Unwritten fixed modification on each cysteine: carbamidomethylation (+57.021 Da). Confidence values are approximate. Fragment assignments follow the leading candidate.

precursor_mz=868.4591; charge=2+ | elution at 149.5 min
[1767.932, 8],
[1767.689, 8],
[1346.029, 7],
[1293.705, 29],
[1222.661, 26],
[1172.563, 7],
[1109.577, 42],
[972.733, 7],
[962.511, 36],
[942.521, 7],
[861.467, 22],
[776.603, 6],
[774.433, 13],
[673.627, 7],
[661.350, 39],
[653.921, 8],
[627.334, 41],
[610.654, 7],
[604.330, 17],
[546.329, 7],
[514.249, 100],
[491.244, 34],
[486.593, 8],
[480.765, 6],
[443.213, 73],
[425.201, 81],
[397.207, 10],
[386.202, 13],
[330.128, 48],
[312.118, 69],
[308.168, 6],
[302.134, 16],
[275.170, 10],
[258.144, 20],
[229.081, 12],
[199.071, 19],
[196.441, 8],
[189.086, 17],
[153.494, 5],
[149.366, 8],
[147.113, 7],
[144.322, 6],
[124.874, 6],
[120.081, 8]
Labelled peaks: 147.113 -> y1 +K, 275.170 -> y2 +Q, 491.244 -> y4 +SE, 604.330 -> y5 +L, 661.350 -> y6 +G, 774.433 -> y7 +I, 861.467 -> y8 +S, 962.511 -> y9 +T, 1109.577 -> y10 +F, 1222.661 -> y11 +L, 1293.705 -> y12 +A, 229.081 -> b2 +(ac)-AD, 330.128 -> b3 +T, 443.213 -> b4 +L, 514.249 -> b5 +A, 627.334 -> b6 +L, 258.144 -> y2-NH3, 386.202 -> y3-H2O, 312.118 -> b3-H2O, 425.201 -> b4-H2O, 302.134 -> a3, 189.086 -> internal-TS, 120.081 -> immonium F
Possible identities:
  (ac)-ADTLALFTSIGLSEQK, near certain, 99%
Calculated monoisotopic mass: 1734.9040 Da | Error: -0.2 ppm | Bonds covered: 13 of 15 | Species: Sparus aurata | Order taken from the database: A1-D2, S13-E14

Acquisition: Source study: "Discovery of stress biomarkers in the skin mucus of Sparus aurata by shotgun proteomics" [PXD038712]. The sample analysed here came from Sparus aurata. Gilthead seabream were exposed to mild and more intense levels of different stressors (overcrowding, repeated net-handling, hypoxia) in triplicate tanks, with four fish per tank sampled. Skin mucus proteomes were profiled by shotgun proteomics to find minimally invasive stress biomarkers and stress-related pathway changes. Experimental condition: material: skin mucus; treatment: hypoxia. The proteins were cleaved with trypsin. The instrument in this experiment was Q Exactive.